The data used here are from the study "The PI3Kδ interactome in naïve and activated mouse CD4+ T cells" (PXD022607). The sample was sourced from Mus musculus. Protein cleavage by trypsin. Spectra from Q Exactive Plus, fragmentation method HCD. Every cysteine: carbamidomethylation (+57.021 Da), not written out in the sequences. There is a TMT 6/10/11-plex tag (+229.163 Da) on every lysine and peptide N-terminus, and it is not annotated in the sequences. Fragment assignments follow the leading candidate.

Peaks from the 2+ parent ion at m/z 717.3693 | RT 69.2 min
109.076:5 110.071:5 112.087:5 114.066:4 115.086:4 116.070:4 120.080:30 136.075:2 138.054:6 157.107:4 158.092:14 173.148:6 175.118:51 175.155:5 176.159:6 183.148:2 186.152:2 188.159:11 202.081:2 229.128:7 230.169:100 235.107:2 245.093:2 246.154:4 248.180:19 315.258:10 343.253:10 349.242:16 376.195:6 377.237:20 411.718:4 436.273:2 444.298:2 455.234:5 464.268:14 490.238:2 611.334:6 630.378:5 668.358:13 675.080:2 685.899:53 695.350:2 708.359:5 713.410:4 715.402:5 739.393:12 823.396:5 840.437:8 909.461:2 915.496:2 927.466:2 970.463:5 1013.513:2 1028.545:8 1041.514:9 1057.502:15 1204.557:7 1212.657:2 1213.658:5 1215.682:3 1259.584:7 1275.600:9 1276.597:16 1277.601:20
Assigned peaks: 175.118 y1 +R | 246.154 y2 +A | 695.350 y6 | 823.396 y8 +GA | 970.463 y9 +F | 1057.502 y10 +S | 377.237 b1 +F | 464.268 b2 +S | 611.334 b3 +F | 668.358 b4 +G | 739.393 b5 +A | 840.437 b6 +T | 927.466 b7 +S | 1041.514 b8 +N | 157.107 y1-H2O | 158.092 y1-NH3 | 229.128 y2-NH3 | 376.195 y3-NH3 | 490.238 y4-NH3 | 909.461 b7-H2O | 349.242 a1 | 436.273 a2 | 1013.513 a8 | 708.359 p-H2O^2+ | 112.087 Imm-R-NH3 | 120.080 Imm-F | 230.169 intact tag
Top candidate: FSFGATSNFAR
Probability: 99%
Mods: only the fixed ones
Molecular formula: C63[13C]4H97N16[15N]O18
Calculated monoisotopic mass: 1432.7302 Da
Error: -4.3 ppm
Bonds covered: 10 of 10
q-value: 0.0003